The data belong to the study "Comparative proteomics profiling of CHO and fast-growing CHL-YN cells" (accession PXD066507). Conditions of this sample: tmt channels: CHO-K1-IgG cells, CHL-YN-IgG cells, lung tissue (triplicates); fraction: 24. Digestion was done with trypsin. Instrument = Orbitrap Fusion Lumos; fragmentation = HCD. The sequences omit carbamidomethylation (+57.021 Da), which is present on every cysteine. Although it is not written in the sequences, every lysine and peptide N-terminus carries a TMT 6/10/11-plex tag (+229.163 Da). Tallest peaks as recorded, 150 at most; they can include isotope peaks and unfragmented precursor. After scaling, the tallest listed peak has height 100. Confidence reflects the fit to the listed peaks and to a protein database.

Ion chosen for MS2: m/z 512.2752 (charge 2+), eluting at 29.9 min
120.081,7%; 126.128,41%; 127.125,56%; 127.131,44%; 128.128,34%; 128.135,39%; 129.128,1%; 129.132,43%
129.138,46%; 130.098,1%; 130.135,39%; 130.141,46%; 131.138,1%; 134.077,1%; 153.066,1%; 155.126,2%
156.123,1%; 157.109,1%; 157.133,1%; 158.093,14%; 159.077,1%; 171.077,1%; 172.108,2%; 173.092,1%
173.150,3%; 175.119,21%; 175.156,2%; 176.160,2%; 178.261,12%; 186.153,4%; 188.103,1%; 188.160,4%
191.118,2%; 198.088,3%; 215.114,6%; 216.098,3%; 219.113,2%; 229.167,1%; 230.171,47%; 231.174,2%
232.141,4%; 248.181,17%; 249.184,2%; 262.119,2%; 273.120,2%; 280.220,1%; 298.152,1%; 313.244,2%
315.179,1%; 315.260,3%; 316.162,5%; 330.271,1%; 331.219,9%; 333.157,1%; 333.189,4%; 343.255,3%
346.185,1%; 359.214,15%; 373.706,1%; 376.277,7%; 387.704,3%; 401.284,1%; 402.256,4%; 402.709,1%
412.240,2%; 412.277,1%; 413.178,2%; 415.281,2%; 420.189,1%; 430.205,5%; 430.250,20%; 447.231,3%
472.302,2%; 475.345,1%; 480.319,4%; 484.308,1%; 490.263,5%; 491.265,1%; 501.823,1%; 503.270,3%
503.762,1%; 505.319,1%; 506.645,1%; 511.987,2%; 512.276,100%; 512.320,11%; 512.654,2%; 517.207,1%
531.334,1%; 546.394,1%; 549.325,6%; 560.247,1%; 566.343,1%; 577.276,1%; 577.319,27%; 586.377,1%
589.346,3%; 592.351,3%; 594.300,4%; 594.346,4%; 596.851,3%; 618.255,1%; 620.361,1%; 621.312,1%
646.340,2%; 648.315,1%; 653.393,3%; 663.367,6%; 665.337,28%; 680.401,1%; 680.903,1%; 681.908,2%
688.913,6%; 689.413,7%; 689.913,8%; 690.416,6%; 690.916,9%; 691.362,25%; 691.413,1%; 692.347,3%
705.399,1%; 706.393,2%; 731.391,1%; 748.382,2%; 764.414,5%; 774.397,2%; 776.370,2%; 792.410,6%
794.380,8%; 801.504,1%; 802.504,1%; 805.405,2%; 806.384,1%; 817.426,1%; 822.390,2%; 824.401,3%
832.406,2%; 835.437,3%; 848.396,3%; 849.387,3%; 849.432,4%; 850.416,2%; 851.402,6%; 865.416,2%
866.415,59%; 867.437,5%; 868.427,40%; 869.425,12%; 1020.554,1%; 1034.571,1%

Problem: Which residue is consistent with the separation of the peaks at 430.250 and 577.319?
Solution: The observed gap, 147.069, agrees with the residue mass of phenylalanine (F), 147.068.

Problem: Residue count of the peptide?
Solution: Its length is 7 residues.

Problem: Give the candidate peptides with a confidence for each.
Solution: EAFNTGR
Estimated confidence: confident

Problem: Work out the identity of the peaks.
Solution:
| m/z | ion |
|---|---|
| 512.276 | parent^2 |
| 127.125 | reporter ion |
| 230.171 | intact tag |
| 130.141 | reporter ion |
| 129.138 | reporter ion |
| 127.131 | reporter ion |
| 129.132 | reporter ion |
| 126.128 | reporter ion |
| 128.135 | reporter ion |
| 130.135 | reporter ion |
| 128.128 | reporter ion |
| 665.337 | y6 |
| 577.319 | b3 |
| 691.362 | b4 |
| 175.119 | y1 |
| 430.250 | b2 |
| 359.214 | b1 |
| 158.093 | y1-NH3 |
| 331.219 | a1 |
| 120.081 | imm F |
| 549.325 | a3 |
| 792.410 | b5 |
| 663.367 | a4 |
| 215.114 | y2-NH3 |
| 316.162 | y3-NH3 |
| 764.414 | a5 |
| 430.205 | y4-NH3 |
| 594.300 | y5 |
| 402.256 | a2 |
| 333.189 | y3 |
| 232.141 | y2 |
| 849.432 | b6 |
| 447.231 | y4 |
| 503.270 | parent-H2O^2 |
| 774.397 | b5-H2O |
| 231.174 | intact tag M+1 |
| 273.120 | int. NTG |
| 832.406 | b6-NH3 |
| 412.240 | b2-H2O |
| 503.762 | parent-NH3^2 |
| 420.189 | int. FNTG |
| 131.138 | reporter ion |
| 129.128 | reporter ion |
| 577.276 | y5-NH3 |
| 333.157 | int. AFN |
| 157.109 | y1-H2O |
| 315.179 | y3-H2O |
| 648.315 | y6-NH3 |

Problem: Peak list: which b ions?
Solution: b1, b2, b3, b4, b5 and b6.

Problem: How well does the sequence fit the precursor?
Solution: The computed m/z is 512.2747; the error is therefore +1.0 ppm.

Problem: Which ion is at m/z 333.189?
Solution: m/z 333.189, ion y3, the last 3 residues (TGR), charge 1+.

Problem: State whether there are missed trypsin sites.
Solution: Missed sites: 0.